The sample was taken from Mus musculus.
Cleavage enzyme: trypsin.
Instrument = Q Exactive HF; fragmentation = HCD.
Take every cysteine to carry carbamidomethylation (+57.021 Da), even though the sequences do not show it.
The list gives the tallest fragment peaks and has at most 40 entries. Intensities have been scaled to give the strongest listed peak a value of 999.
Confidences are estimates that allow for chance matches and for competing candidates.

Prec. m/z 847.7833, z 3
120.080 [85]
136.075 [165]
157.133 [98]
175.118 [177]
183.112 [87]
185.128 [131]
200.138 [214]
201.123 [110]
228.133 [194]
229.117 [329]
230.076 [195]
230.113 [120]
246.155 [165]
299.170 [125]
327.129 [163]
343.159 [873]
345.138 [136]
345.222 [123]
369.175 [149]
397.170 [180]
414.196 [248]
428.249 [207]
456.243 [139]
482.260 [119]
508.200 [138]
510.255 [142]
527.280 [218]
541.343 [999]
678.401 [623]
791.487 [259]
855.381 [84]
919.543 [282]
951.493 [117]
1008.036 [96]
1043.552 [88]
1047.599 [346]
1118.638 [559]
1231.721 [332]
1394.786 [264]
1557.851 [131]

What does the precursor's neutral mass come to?
2540.328 Da, i.e. (m/z − 1.00728) × 3.

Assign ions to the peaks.
175.118 → y(1) +R
246.155 → y(2) +A
345.222 → y(3) +V
541.343 → y(5) +PV
678.401 → y(6) +H
791.487 → y(7) +I
919.543 → y(8) +Q
1047.599 → y(9) +Q
1118.638 → y(10) +A
1231.721 → y(11) +L
1394.786 → y(12) +Y
1557.851 → y(13) +Y
951.493 → y(16)++ +DTQ
1008.036 → y(17)++ +I
1043.552 → y(18)++ +A
229.117 → b(2) +LD
343.159 → b(3) +N
456.243 → b(4) +L
527.280 → b(5) +A
510.255 → b(5)-NH3
201.123 → a(2)
428.249 → a(4)
157.133 → LA-CO internal
185.128 → LA internal
200.138 → NL-CO internal
228.133 → NL internal
230.076 → DN internal
230.113 → TQ internal
299.170 → NLA internal
327.129 → DTQ-H2O internal
345.138 → DTQ internal
414.196 → DNLA internal
508.200 → DTQY internal
136.075 → imm(Y)

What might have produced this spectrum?
LDNLAIDTQYYLAQQIHPVVAR (prob. 0.99)

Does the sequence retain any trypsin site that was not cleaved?
None were missed.